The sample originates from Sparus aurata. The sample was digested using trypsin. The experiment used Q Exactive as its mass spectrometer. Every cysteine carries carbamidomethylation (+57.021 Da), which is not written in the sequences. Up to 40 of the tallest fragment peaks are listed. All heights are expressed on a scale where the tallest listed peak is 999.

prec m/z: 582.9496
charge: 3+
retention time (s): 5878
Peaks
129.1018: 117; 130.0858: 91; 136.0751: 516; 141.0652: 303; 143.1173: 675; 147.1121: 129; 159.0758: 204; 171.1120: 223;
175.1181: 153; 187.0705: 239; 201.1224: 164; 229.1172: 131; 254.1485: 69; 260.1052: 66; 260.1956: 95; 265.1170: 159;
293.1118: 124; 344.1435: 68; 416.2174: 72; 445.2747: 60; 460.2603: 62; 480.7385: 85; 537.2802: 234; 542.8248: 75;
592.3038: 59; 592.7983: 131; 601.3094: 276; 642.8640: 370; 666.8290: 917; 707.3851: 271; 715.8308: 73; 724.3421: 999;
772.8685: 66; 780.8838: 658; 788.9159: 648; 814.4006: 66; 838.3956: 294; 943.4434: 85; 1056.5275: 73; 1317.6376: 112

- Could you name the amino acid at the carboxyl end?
  Arginine, i.e. R.

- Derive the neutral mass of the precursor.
  1745.827 Da. Working: subtract the proton mass 1.00728 from the m/z, then multiply by 3.

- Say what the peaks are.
  175.1181 y1; 460.2603 y3; 416.2174 y6(2+); 480.7385 y7(2+); 537.2802 y8(2+); 601.3094 y9(2+); 666.8290 y10(2+); 724.3421 y11(2+); 780.8838 y12(2+); 838.3956 y13(2+); 187.0705 b2; 814.4006 y6-NH3; 943.4434 y7-NH3; 1056.5275 y8-NH3; 592.3038 y9-H2O(2+); 592.7983 y9-NH3(2+); 715.8308 y11-NH3(2+); 159.0758 a2; 201.1224 internal-DL-CO; 229.1172 internal-DL; 260.1052 internal-MQ; 344.1435 internal-DLD

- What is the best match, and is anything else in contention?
  * ADLDMQLEELERER 0.99

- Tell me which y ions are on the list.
  y1, y3, y6, y7, y8, y9, y10, y11, y12 and y13.

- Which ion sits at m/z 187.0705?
  m/z: 187.0705 | Ion: b2 | Description: the first 2 residues (AD), charge 1+

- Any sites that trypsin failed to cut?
  1, C-terminal to R12.

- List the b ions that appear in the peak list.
  b2.